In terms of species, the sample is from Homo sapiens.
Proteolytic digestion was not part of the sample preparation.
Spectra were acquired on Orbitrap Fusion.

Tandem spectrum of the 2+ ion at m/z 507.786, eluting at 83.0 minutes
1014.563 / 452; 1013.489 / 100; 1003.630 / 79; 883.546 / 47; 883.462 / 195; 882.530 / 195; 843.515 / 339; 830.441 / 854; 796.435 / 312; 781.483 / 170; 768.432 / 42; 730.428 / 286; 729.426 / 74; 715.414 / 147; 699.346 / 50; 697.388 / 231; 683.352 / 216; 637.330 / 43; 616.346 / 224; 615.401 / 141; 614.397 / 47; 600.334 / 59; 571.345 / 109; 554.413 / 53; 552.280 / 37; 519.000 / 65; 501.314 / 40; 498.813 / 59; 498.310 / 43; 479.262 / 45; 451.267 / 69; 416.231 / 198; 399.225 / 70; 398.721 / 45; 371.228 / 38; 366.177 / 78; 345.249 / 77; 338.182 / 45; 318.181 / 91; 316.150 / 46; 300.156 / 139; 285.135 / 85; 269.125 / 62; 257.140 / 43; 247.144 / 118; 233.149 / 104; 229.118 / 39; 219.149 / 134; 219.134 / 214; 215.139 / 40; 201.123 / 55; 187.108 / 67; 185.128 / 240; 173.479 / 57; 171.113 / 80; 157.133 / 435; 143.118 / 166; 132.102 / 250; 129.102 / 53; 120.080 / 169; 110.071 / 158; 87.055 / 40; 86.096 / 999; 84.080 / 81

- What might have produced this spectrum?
  * FVAPPGNISL, probability 99%

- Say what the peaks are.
  y1 132.10; y2 219.13; y6 600.33; y7 697.39; y8 768.43; b2 247.14; b3 318.18; b7 683.35; b8 796.44; b9 883.46; y2-H2O 201.12; a2 219.15; precursor 1014.56; internal PGN 269.13; internal PPGN 366.18; internal PPGNI 479.26; L/I immonium 86.10; N immonium 87.06; F immonium 120.08
Likely co-fragmented peptide: GIIDINVRL [z=2] - b2 171.11; b4 399.23; y4 501.31; y5 614.40; y6 729.43